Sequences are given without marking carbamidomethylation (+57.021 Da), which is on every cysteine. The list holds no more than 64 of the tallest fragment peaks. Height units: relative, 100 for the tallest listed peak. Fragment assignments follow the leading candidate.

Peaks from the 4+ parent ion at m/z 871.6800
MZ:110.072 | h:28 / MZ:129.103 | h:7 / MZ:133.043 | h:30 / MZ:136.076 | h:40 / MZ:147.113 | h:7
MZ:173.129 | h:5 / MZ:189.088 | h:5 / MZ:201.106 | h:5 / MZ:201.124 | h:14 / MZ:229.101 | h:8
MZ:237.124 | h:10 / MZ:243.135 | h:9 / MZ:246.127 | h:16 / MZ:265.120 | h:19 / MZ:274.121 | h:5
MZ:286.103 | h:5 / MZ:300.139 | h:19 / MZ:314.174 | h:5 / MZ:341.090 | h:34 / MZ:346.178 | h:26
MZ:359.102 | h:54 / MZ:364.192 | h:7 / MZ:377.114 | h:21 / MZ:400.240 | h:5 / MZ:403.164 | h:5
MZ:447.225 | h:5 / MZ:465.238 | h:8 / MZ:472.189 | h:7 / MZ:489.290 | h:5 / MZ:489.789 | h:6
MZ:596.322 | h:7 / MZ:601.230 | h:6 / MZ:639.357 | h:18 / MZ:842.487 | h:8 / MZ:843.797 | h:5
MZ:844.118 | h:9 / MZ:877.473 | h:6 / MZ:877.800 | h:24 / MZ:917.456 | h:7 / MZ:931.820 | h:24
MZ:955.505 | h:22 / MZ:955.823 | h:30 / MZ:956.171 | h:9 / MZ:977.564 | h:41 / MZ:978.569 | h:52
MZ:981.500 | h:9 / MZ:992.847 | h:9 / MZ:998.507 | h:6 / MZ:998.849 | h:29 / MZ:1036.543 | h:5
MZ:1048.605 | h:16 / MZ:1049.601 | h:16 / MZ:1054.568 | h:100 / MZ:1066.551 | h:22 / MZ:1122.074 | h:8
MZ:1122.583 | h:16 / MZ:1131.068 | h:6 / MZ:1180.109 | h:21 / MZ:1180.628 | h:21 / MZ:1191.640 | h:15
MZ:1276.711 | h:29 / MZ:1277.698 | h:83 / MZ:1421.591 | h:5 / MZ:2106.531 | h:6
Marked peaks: y7 at 842.49 | y9 +PD at 1054.57 | y10 +H at 1191.64 | y10++ at 596.32 | y16++ at 917.46 | y17++ +K at 981.50 | y19++ +GL at 1066.55 | y21++ +VQ at 1180.11 | y24+++ +TGI at 877.47 | y25+++ +Y at 931.82 | y26+++ +A at 955.51 | y27+++ +E at 998.51 | b3 +ESC at 377.11 | y9-H2O at 1036.54 | y20-NH3++ at 1122.07 | b3-H2O at 359.10 | b4-H2O at 472.19 | b5-H2O at 601.23 | a2 at 189.09 | LEA internal at 314.17 | CLE internal at 403.16 | H immonium at 110.07 | C(cam) immonium at 133.04 | Y immonium at 136.08 | y24+++ M+1 at 877.80 | y27+++ M+1 at 998.85 | y20-NH3++ M+1 at 1122.58
Sequence: ESCLEAYTGIVQGLKGDQENVHPDVMLVQPR picked at isotope +1
Confidence: 55%
Other contenders: ESCLEAYTGIVQ[Deamidated]GLKGDQENVHPDVMLVQPR - 30%
Deamidation and a 13C precursor both add about 1 Da.

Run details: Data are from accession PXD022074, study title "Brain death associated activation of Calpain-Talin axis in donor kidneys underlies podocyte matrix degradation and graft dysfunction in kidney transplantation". The sample analysed here came from Homo sapiens. Recorded for this sample: run type: fraction series; material: kidney cortex biopsy, pooled; fraction: gel slice 08. Cleaved with trypsin. The mass spectrometer used for acquisition was Q Exactive HF.